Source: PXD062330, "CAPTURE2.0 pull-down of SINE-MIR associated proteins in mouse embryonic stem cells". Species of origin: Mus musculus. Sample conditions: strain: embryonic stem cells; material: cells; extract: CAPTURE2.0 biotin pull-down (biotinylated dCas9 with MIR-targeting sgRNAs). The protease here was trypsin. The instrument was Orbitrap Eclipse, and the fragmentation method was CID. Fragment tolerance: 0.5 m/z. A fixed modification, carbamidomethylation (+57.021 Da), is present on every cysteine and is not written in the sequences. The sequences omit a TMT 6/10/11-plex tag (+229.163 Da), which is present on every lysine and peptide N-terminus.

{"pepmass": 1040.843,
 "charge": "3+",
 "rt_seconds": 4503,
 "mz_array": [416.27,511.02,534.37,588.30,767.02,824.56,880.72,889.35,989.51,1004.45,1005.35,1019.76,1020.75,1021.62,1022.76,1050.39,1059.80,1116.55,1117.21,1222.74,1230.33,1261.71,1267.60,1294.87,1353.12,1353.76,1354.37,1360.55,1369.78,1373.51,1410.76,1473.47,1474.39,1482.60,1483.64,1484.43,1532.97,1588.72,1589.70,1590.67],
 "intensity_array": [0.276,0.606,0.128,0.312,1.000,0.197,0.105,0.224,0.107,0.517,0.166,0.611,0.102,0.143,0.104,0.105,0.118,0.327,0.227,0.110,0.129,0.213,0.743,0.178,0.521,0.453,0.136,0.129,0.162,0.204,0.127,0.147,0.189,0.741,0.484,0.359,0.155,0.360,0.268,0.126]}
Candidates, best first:
* ADGDWDDQEVLDYFSDKESAK | 99%
Molecular formula: C129[13C]12H209N28[15N]3O48; Theoretical neutral mass: 3119.5180 Da; Source protein: Bcl-2-associated transcription factor 1 (Bclaf1, Q8K019); Taxon: Mus musculus
Labelled peaks:
767.02 → y9^2+
1267.60 → y17^2+
511.02 → y5^2+
1353.12 → y19^2+
1004.45 → b7
1588.72 → b12
1116.55 → y15^2+
588.30 → b4
416.27 → b2
1589.70 → b12 13C
889.35 → b6
1373.51 → b20^2+
824.56 → y10^2+
1005.35 → b7 13C
1369.78 → y8
1532.97 → y9
1360.55 → b10
534.37 → y3
1410.76 → y20^2+
1222.74 → y7